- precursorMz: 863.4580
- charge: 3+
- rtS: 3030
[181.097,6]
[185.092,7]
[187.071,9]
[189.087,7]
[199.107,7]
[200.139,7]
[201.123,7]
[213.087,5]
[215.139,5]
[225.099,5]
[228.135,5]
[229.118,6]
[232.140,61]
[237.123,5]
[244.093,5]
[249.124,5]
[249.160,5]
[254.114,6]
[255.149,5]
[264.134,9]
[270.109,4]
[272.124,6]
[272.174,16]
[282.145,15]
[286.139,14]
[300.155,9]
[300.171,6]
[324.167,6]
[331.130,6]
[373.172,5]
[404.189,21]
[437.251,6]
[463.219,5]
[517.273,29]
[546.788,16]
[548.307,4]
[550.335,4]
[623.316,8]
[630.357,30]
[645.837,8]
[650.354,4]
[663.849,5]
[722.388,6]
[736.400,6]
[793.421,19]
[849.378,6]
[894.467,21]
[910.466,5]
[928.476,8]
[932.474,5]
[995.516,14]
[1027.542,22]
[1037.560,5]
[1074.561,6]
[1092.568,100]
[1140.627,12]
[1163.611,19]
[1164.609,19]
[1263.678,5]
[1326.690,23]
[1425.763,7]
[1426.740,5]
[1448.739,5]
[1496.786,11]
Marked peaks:
- 181.097: internal PT-18
- 187.071: internal GE
- 189.087: b(2)
- 199.107: internal PT
- 201.123: internal SL
- 225.099: internal SH
- 229.118: internal EV
- 232.140: y(2)
- 272.124: b(3)-18
- 282.145: internal LGE-18
- 286.139: internal GEV
- 300.155: internal LGE
- 324.167: internal SHV
- 373.172: b(4)-18
- 404.189: y(4)
- 437.251: internal LSHV
- 463.219: internal PTTY
- 517.273: y(5)
- 546.788: y(10)^2
- 630.357: y(6)
- 663.849: b(13)^2
- 793.421: y(7)
- 894.467: y(8)
- 910.466: b(9)-18
- 928.476: b(9)
- 995.516: y(9)
- 1027.542: b(10)
- 1074.561: y(10)-18
- 1092.568: y(10)
- 1140.627: b(11)
- 1163.611: y(11)
- 1164.609: y(11) 13C
- 1326.690: b(13)
- 1425.763: b(14)
- 1448.739: y(14)
- 1496.786: b(15)
What it could be:
* TSTTSLLSHVLGEVAPTTYLIGDGR - 0.99
Elemental formula: C113H186N30O39 | Monoisotopic mass: 2587.3493 Da | Cleavages seen: 14 of 24 | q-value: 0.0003 | Observed mass: 2587.352 Da

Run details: Proteolysis: trypsin. The mass spectrometer used was Q Exactive, with HCD as the fragmentation method.